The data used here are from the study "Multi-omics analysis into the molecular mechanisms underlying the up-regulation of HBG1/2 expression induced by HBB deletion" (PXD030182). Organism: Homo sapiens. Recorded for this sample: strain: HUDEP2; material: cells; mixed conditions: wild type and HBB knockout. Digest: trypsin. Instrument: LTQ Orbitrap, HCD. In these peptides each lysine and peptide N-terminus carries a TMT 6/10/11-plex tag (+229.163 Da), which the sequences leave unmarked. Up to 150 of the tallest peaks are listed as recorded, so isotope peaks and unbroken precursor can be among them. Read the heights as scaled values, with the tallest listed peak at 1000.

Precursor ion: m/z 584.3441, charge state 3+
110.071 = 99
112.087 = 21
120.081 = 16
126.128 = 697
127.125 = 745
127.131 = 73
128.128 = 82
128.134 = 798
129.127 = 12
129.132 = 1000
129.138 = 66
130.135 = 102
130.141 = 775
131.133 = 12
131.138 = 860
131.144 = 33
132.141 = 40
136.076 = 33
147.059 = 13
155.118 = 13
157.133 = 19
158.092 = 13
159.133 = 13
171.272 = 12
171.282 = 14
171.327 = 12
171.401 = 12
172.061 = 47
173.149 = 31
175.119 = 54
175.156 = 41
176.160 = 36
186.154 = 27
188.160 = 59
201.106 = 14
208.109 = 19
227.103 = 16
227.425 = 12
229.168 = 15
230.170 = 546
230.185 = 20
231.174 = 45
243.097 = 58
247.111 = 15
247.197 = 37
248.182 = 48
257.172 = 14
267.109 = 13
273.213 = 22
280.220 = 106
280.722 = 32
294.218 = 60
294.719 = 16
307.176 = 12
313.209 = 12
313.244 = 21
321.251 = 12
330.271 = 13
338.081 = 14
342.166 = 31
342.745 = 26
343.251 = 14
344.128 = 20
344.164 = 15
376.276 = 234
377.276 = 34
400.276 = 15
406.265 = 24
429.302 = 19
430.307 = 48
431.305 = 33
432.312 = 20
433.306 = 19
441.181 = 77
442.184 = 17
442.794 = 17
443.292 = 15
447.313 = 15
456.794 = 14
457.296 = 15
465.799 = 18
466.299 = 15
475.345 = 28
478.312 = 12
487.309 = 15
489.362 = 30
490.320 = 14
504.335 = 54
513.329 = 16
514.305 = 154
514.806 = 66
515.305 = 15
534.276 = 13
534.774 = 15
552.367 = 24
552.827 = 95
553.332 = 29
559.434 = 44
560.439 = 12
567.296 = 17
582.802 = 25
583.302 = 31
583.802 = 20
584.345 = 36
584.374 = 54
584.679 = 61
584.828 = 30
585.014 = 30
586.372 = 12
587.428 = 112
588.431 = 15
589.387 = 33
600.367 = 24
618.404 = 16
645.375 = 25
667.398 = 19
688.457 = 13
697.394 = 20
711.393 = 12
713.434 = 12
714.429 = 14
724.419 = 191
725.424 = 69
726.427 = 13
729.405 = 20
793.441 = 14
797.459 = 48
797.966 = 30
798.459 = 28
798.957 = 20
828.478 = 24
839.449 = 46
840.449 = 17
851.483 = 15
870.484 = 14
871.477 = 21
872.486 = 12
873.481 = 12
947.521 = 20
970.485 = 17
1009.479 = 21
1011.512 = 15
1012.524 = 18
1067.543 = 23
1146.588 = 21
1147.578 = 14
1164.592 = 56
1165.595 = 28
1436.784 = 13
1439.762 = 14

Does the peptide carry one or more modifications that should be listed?
Yes, it carries deamidation on N5.

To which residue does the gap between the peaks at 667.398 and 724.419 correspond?
Here the gap is 57.021, a match for glycine (G) with its residue mass of 57.021.

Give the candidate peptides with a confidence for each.
KPPMN[Deamidated]GYQK
Confidence in the match: 99%
Not ruled out: nothing close

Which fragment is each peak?
- 126.128: tag reporter
- 127.125: tag reporter
- 127.131: tag reporter
- 128.128: tag reporter
- 128.134: tag reporter
- 129.127: tag reporter
- 129.132: tag reporter
- 129.138: tag reporter
- 130.135: tag reporter
- 130.141: tag reporter
- 131.133: tag reporter
- 131.138: tag reporter
- 131.144: tag reporter
- 132.141: tag reporter isotope
- 136.076: imm Y
- 230.170: intact tag
- 231.174: intact tag isotope
- 294.218: b1 2+
- 294.719: b1 2+ isotope
- 342.745: b2 2+
- 344.128: int. PMN[Deamidated]
- 376.276: y1
- 377.276: y1 isotope
- 441.181: int. PPMN[Deamidated]
- 442.184: int. PPMN[Deamidated] isotope
- 456.794: b4 2+
- 457.296: b4 2+ isotope
- 487.309: y2-NH3
- 504.335: y2
- 514.305: b5 2+
- 514.806: b5 2+ isotope
- 515.305: b5 2+ 2nd isotope
- 534.276: y7 2+
- 534.774: y7 2+ isotope
- 559.434: a1
- 560.439: a1 isotope
- 584.345: precursor 3+
- 584.679: precursor 3+ isotope
- 585.014: precursor 3+ 2nd isotope
- 587.428: b1
- 588.431: b1 isotope
- 667.398: y3
- 724.419: y4
- 725.424: y4 isotope
- 726.427: y4 2nd isotope
- 839.449: y5
- 840.449: y5 isotope
- 970.485: y6
- 1067.543: y7
- 1164.592: y8
- 1165.595: y8 isotope

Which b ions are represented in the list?
b1, b2, b4 and b5.